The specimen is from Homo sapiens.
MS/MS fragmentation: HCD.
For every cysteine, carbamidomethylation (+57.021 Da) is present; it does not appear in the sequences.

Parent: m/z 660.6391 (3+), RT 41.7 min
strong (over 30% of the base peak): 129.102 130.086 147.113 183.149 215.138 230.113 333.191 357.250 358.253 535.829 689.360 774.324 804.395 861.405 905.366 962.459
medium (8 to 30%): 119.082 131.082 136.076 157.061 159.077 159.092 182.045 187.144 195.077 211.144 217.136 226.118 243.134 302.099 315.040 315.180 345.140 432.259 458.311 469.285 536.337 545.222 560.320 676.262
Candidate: TQDKDADMLTGDEQVWK, probability 99%
Modifications: none
Molecular formula: C83H130N22O32S
Monoisotopic mass: 1978.8942 Da
Error: +0.6 ppm
Bonds covered: 12 of 16
Organism: Homo sapiens
Precursor neutral mass: 1978.895 Da
Order taken from the database: T1-Q2, K4-D7
Matched peaks: {"147.113": "y(1)", "333.191": "y(2)", "432.259": "y(3)", "560.320": "y(4)", "689.360": "y(5)", "804.395": "y(6)", "861.405": "y(7)", "962.459": "y(8)", "230.113": "b(2)", "345.140": "b(3)", "774.324": "b(7)", "905.366": "b(8)", "129.102": "y(1)-H2O", "130.086": "y(1)-NH3", "315.180": "y(2)-H2O", "131.082": "internal-TG-CO", "159.077": "internal-TG", "187.144": "internal-LT-CO", "215.138": "internal-LT", "302.099": "internal-DAD", "159.092": "immonium W"}